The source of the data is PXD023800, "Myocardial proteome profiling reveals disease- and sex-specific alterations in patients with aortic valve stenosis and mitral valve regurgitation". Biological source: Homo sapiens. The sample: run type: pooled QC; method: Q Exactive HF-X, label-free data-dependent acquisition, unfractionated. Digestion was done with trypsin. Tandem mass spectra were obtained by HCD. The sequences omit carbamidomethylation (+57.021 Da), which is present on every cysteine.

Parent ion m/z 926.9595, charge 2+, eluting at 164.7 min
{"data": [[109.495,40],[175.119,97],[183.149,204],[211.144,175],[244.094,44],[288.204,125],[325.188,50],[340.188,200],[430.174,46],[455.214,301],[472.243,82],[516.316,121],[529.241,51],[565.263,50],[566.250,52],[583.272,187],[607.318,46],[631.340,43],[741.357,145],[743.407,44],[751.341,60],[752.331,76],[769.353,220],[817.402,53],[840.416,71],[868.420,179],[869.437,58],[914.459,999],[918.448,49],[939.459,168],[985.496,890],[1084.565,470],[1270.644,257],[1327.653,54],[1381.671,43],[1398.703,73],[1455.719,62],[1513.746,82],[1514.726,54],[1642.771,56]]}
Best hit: PLEDQWVAPGEDVELR [secure]
Elemental formula: C82H125N21O28; Calculated monoisotopic mass: 1851.9003 Da; Matched intensity: 90%; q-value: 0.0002; Protein match: Obscurin (OBSCN, Q5VST9); Residues: 2832-2847; Observed mass: 1851.904 Da; Order not fixed by the main ion series: P1-L2, G10-E11, V13-E14
Ion assignments:
mz,ion
914.459,y8
985.496,y9
1084.565,y10
455.214,b4
1270.644,y11
769.353,b6
183.149,a2
340.188,b3
583.272,b5
868.420,b7
211.144,b2
939.459,b8
741.357,a6
288.204,y2
516.316,y4
175.119,y1
752.331,b6-NH3
1398.703,y12
751.341,b6-H2O
1642.771,y14
817.402,y7
566.250,b5-NH3
529.241,int(DQWV)
565.263,b5-H2O
325.188,int(VAPG)
918.448,p-NH3(2+)
430.174,int(DQW)
244.094,int(DQ)
1381.671,y12-NH3
631.340,y5